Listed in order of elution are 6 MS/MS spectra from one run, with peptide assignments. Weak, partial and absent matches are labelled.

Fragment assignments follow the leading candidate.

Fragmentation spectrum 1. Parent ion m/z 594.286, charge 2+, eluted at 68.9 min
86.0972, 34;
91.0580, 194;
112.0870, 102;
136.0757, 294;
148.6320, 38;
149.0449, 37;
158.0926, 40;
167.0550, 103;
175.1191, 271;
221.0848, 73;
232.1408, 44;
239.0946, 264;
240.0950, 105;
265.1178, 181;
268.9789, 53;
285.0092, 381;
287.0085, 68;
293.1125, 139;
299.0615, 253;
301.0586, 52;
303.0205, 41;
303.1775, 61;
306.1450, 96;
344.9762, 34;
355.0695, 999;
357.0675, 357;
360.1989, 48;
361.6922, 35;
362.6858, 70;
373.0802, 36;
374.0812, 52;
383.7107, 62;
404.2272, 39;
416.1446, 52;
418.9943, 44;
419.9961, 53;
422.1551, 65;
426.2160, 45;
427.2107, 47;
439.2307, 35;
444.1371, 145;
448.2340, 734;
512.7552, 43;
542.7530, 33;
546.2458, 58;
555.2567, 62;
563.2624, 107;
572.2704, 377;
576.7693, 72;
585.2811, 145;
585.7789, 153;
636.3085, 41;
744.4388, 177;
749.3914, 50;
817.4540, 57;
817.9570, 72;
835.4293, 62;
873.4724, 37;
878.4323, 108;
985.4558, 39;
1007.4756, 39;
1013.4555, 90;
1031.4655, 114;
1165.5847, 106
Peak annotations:
175.1191 → y1 +R
232.1408 → y2 +G
303.1775 → y3 +A
404.2272 → y4 +T
744.4388 → y7 +LQV
873.4724 → y8 +E
512.7552 → y9++ +E(+21.98)
444.1371 → b3 +YE(+21.98)E
1013.4555 → b9
158.0926 → y1-NH3
1007.4756 → y9-NH3
416.1446 → a3
985.4558 → a9
585.2811 → prec-H2O++
585.7789 → prec-NH3++
86.0972 → imm(L/I)
112.0870 → imm(R-NH3)
136.0757 → imm(Y)
Hits:
* YEELQVTAGR, carrying a sodium ion in place of a proton (+21.982 Da) at an undetermined site - very likely

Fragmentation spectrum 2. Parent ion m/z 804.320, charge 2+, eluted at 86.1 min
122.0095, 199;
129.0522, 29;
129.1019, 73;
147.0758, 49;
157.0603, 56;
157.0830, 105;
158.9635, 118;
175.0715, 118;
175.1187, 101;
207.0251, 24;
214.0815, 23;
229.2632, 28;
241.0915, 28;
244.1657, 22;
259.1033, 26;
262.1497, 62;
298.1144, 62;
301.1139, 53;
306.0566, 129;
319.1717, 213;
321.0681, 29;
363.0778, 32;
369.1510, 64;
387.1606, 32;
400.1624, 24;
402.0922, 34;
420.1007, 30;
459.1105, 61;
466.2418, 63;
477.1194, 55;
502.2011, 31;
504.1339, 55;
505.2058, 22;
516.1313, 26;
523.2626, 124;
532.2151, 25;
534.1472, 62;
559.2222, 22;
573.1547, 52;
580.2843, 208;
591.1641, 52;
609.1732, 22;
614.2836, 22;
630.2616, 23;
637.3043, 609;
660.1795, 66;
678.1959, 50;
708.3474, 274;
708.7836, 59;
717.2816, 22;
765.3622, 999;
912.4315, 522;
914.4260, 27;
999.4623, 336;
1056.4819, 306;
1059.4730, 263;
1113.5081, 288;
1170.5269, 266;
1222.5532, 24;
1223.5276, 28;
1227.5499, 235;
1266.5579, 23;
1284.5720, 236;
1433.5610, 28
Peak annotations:
175.1187 → y1 +R
262.1497 → y2 +S
319.1717 → y3 +G
466.2418 → y4 +F
523.2626 → y5 +G
580.2843 → y6 +G
637.3043 → y7 +G
708.3474 → y8 +A
765.3622 → y9 +G
912.4315 → y10 +F
999.4623 → y11 +S
1056.4819 → y12 +G
1113.5081 → y13 +G
1170.5269 → y14 +G
1227.5499 → y15 +G
614.2836 → y15++
1284.5720 → y16 +G
1433.5610 → y17 +C[+45.9877]
717.2816 → y17++
175.0715 → b2 +SS
609.1732 → b8
1266.5579 → y16-H2O
708.7836 → y17-NH3++
157.0603 → b2-H2O
306.0566 → b3-H2O
363.0778 → b4-H2O
420.1007 → b5-H2O
477.1194 → b6-H2O
534.1472 → b7-H2O
591.1641 → b8-H2O
678.1959 → b9-H2O
147.0758 → a2
207.0251 → C[+45.9877]G internal
259.1033 → GGGS internal
321.0681 → C[+45.9877]GGG internal
Hits:
* SSC[+45.9877]GGGGGSFGAGGGFGSR - very likely

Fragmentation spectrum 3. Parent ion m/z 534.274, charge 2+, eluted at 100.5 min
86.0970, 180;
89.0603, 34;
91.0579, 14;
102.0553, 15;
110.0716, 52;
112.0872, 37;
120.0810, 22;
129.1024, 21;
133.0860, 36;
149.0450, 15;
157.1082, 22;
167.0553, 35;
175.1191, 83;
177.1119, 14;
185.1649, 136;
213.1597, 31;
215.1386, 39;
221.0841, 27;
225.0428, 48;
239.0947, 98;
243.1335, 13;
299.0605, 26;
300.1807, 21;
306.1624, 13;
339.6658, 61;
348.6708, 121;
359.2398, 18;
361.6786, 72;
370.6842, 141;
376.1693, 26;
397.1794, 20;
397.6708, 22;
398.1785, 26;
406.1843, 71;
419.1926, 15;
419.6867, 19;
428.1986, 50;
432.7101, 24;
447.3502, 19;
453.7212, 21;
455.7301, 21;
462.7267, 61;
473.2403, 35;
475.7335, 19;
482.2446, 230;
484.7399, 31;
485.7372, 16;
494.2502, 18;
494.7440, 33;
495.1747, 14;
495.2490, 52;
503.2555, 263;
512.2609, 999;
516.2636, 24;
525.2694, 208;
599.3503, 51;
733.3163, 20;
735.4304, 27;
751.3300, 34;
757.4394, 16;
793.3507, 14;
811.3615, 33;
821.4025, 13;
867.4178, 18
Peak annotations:
175.1191 → y1 +R
359.2398 → y3 +LA
428.1986 → y7++
484.7399 → y8++ +L
213.1597 → b2 +VL
495.1747 → b4 +D(+37.95)E
157.1082 → y1-H2O
419.1926 → y7-H2O++
419.6867 → y7-NH3++
475.7335 → y8-H2O++
185.1649 → a2
525.2694 → prec-H2O++
86.0970 → imm(L/I)
102.0553 → imm(E)
112.0872 → imm(R-NH3)
Hits:
* VLDELTLAR + a calcium ion in place of two protons (+37.947 Da) (site open) - toss-up

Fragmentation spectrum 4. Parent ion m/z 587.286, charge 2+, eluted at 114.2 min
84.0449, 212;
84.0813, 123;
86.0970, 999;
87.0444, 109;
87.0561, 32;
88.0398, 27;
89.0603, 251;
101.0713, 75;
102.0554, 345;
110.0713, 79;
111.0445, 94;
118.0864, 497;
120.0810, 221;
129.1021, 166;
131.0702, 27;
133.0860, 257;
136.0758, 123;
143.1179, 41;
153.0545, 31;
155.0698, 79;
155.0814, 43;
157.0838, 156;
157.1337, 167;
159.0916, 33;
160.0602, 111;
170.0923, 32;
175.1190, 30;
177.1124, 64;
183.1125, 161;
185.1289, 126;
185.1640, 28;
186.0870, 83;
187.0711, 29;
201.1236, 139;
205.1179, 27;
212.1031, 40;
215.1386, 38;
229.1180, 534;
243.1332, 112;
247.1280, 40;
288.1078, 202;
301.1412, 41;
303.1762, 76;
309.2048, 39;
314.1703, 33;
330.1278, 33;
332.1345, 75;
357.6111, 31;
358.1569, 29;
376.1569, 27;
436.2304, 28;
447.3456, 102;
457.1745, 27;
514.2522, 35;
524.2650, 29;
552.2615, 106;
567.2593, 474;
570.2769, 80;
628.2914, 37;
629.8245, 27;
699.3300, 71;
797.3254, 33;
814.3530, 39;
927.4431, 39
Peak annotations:
118.0864 → y1 +V
247.1280 → y2 +E
185.1289 → b2 +AL
314.1703 → b3 +E
514.2522 → b5 +EA
628.2914 → b6 +N
699.3300 → b7 +A
814.3530 → b8 +D
927.4431 → b9 +L
229.1180 → y2-H2O
797.3254 → b8-NH3
157.1337 → a2
330.1278 → EEA internal
84.0449 → imm(E-H2O)
86.0970 → imm(L/I)
87.0561 → imm(N)
88.0398 → imm(D)
102.0554 → imm(E)
Hits:
* ALEEANADLEV - near certain
Bonds covered: 8 of 10

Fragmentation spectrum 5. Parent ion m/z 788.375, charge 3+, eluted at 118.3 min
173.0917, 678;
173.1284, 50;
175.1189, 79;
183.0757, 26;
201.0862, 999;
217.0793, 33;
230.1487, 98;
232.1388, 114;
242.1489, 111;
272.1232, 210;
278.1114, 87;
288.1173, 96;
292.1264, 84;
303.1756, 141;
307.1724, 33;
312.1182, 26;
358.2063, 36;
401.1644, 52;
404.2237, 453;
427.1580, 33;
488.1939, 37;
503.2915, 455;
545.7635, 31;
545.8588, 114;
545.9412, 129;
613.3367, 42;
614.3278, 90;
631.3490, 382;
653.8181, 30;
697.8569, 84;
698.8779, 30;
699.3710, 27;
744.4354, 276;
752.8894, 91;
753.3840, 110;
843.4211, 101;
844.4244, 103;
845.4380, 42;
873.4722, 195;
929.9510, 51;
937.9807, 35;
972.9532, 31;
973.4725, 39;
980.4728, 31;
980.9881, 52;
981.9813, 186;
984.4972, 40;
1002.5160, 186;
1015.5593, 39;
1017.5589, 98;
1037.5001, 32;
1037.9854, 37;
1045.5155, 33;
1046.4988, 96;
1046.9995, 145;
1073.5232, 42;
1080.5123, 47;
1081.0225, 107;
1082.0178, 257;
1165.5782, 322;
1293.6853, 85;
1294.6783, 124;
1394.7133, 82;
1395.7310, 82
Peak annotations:
175.1189 → y1 +R
232.1388 → y2 +G
303.1756 → y3 +A
404.2237 → y4 +T
503.2915 → y5 +V
631.3490 → y6 +Q
744.4354 → y7 +L
873.4722 → y8 +E
1002.5160 → y9 +E
1165.5782 → y10 +Y
1293.6853 → y11 +K
1394.7133 → y12 +T
697.8569 → y12++
843.4211 → y14++ +YQ
981.9813 → y16++ +SW(+3.99)
1046.4988 → y17++ +E
1082.0178 → y18++ +A
201.0862 → b2 +AE
272.1232 → b3 +A
401.1644 → b4 +E
488.1939 → b5 +S
613.3367 → y6-H2O
614.3278 → y6-NH3
307.1724 → y6-H2O++
984.4972 → y9-H2O
752.8894 → y13-H2O++
753.3840 → y13-NH3++
929.9510 → y15-NH3++
973.4725 → y16-NH3++
1037.5001 → y17-H2O++
1037.9854 → y17-NH3++
183.0757 → b2-H2O
173.0917 → a2
217.0793 → ES internal
230.1487 → TK internal
242.1489 → LQ internal
278.1114 → SW(+3.99) internal
288.1173 → AES internal
292.1264 → YQ internal
358.2063 → QTK internal
1046.9995 → y17++ M+1
1294.6783 → y11 M+1
Hits:
* AEAESW(+3.99)YQTKYEELQVTAGR - very likely
Bonds covered: 17 of 19

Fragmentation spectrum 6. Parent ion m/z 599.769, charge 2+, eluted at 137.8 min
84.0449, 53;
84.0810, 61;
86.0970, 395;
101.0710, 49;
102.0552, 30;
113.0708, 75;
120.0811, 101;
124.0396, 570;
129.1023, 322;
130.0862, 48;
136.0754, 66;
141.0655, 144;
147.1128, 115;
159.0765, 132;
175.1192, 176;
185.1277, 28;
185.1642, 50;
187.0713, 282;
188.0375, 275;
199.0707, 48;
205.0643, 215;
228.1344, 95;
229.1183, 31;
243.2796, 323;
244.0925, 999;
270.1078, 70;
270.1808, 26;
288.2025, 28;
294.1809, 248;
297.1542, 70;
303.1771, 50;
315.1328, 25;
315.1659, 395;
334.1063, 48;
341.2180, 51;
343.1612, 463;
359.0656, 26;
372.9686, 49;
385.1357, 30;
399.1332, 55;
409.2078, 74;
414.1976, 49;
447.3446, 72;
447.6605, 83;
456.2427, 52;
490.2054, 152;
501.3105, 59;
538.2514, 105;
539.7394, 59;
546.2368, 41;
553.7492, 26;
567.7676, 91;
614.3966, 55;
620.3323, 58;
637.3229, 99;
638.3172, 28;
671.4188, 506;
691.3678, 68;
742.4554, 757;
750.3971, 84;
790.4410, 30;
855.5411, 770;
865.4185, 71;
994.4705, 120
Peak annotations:
147.1128 → y1 +K
294.1809 → y2 +F
409.2078 → y3 +D
538.2514 → y4 +E
637.3229 → y5 +V
750.3971 → y6 +L
994.4705 → y8 +Q(+0.98)D
205.0643 → b2 +GM(+15.99)
334.1063 → b3 +Q(+0.98)
129.1023 → y1-H2O
130.0862 → y1-NH3
141.0655 → b2-CH4SO
270.1078 → b3-CH4SO
385.1357 → b4-CH4SO
567.7676 → prec-CH4SO++
84.0449 → imm(E-H2O)
84.0810 → imm(K-NH3)
86.0970 → imm(L/I)
102.0552 → imm(E)
120.0811 → imm(F)
Hits:
* GM(+15.99)Q(+0.98)DLVEDFK - near certain
Bonds covered: 8 of 9

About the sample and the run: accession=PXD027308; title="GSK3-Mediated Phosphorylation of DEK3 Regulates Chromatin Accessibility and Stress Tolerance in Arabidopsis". Organism of origin: Arabidopsis thaliana. The sample: material: seedling nuclei; time: 10 days old; genotype: DEK3-GFP wild type; treatment: GFP immunoprecipitation; extract: anti-GFP pull-down of cross-linked nuclear extract. Digestion protease: trypsin. Spectra were recorded on Q Exactive using HCD fragmentation.